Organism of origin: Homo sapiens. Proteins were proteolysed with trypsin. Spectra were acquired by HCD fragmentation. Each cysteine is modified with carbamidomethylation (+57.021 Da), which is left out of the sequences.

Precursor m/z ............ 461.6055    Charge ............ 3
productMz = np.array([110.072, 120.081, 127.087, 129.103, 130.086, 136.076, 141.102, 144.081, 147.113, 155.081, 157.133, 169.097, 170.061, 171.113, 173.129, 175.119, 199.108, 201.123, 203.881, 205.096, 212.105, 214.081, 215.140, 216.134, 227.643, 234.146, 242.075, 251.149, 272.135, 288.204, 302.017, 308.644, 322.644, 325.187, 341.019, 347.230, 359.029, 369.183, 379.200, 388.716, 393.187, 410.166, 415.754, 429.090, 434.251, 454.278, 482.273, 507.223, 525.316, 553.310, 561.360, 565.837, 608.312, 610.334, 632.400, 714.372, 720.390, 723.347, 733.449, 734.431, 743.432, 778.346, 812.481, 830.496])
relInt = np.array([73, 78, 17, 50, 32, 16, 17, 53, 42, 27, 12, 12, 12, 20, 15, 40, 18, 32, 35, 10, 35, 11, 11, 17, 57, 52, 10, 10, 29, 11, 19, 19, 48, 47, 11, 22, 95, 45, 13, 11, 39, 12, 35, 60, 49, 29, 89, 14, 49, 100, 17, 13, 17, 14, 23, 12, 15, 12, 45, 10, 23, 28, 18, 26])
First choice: RDPIAPTATLLSK, confident, 99%
Monoisotopic mass: 1381.7929 Da
Precursor error: +1.3 ppm
Explained intensity: 38%
Protein: Nascent polypeptide-associated complex subunit alpha, muscle-specific form (NACA, E9PAV3)
Order not fixed by the main ion series: R1-D2, T9-L10
Fragment matches:
147.113	y1 +K
234.146	y2 +S
347.230	y3 +L
561.360	y5 +TL
632.400	y6 +A
733.449	y7 +T
830.496	y8 +P
415.754	y8++
272.135	b2 +RD
369.183	b3 +P
482.273	b4 +I
553.310	b5 +A
129.103	y1-H2O
130.086	y1-NH3
216.134	y2-H2O
812.481	y8-H2O
610.334	b12-NH3++
454.278	a4
525.316	a5